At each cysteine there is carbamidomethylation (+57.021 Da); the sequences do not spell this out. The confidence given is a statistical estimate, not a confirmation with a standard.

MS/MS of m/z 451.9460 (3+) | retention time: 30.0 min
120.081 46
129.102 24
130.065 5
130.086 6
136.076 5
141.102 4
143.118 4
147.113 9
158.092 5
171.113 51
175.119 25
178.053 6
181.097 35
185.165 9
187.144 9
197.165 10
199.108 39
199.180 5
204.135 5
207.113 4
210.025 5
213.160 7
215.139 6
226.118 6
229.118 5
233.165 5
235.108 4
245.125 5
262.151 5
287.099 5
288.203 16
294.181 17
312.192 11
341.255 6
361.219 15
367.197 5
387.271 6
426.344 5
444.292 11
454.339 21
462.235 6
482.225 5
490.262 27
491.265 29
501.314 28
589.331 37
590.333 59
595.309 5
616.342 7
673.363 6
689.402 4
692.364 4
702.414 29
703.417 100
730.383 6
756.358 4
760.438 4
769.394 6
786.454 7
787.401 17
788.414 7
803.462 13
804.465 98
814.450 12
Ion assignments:
ion	m/z
y1	175.119
y2	288.203
y3	387.271
y4	444.292
y5	501.314
y6	616.342
y7	673.363
y8	730.383
y9	787.401
b3	341.255
b4	454.339
y1-NH3	158.092
y9-H2O	769.394
a4	426.344
What it could be:
  KVLIIGGGDGGVLR - 99%
PTMs: none
Formula: C60H108N18O17
Matched intensity: 16%
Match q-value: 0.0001
Source protein: Spermidine synthase (SRM, P19623)
Organism: Homo sapiens
Neutral mass: 1352.816 Da
Order taken from the database: K1-L3

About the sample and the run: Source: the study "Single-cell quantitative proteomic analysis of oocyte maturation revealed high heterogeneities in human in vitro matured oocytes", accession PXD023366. Species sampled: Homo sapiens. Conditions of this sample: material: oocyte (single cell); time: germinal vesicle stage; treatment: none (immature). Proteins were cut into peptides with trypsin. Instrument = Q Exactive HF; fragmentation = HCD.